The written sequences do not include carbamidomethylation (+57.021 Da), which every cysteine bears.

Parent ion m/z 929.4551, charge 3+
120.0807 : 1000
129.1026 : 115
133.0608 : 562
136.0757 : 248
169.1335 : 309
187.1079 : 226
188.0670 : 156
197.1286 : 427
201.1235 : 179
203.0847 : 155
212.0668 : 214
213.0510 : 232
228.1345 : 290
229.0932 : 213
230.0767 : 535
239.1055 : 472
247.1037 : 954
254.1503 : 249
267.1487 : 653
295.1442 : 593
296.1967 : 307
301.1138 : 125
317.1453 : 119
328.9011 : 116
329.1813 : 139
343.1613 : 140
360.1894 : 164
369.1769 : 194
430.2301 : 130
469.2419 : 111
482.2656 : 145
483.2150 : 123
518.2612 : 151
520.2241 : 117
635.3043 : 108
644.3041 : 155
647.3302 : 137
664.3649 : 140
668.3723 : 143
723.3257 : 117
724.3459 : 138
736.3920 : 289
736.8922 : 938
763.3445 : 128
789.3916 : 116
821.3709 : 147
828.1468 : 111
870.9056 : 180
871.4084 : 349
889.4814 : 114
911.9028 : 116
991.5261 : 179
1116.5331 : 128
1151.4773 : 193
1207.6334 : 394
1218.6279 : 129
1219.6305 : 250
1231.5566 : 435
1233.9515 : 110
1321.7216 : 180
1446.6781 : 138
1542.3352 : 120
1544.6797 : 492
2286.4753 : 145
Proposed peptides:
* FFVDGQWVHDPSEPVVTSQLGTINN: high, 90%
Mods: none; Chemical formula: C126H184N32O40; Calculated mass: 2785.3348 Da; Matched intensity: 46%; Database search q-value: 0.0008; Protein: 5'-AMP-activated protein kinase subunit beta-2 (PRKAB2, O43741); Protein positions: 127-151; Observed mass: 2785.343 Da; Residues whose order the peaks leave open: V3-H9, P11-E13, V16-L20, G21-T22
Peak assignments: 120.08 imm(F), 133.06 y1, 229.09 y2-18, 230.08 y2-17, 247.10 y2, 267.15 a2, 295.14 b2, 296.20 internal PVV, 301.11 internal DGQ, 317.15 internal TSQ, 329.18 internal SQL, 343.16 y3-17, 360.19 y3, 430.23 internal TSQL, 518.26 y5, 821.37 b14(2+), 870.91 b15(2+), 871.41 b15(2+) isotope, 1116.53 b9, 1231.56 b10, 1544.68 b13

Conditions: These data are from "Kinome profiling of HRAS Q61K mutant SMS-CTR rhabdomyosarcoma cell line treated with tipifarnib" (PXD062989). organism=Homo sapiens. Sample conditions: strain: SMS-CTR; material: rhabdomyosarcoma cell line; genotype: HRAS Q61K mutant; extract: multiplexed kinase inhibitor bead enrichment. The proteins had been digested by trypsin. The instrument in this experiment was Q Exactive HF; ions were fragmented by HCD.